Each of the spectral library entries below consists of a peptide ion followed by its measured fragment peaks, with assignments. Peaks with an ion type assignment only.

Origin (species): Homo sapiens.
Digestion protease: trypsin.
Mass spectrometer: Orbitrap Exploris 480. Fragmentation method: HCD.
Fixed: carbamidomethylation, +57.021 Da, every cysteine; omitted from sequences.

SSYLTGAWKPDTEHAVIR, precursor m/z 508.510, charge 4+
110.071	110	imm H
129.065	165	internal GA
136.075	999	imm Y
147.076	481	a2
159.075	73	internal TG
159.091	239	imm W
175.071	329	b2
175.118	105	y1
187.143	105	internal LT-CO
215.138	78	internal LT
223.107	195	internal SY-CO
230.112	54	internal TGA
249.158	440	internal YL-CO
251.101	93	internal SY
277.153	137	internal YL
288.201	41	y2
298.189	145	y5++
315.179	96	internal WK
320.123	149	b3-H2O
338.134	65	b3
378.199	50	internal YLT
387.269	75	y3
413.230	112	y7++
416.190	89	internal TGAW
451.236	39	y11+++
458.307	179	y4
474.919	66	y12+++
493.926	219	y13+++
519.270	444	y9++
527.607	505	y14+++
527.942	562	y14+++ isotope
565.302	317	y15+++
583.318	228	y10++
595.367	124	y5
619.660	89	y16+++
648.665	38	y17+++
676.355	59	y11++
676.856	73	y11++ isotope
711.874	50	y12++
740.387	310	y13++
790.909	546	y14++
825.454	81	y7
847.453	77	y15++
940.485	39	y8
1037.533	681	y9
Reliability: 99%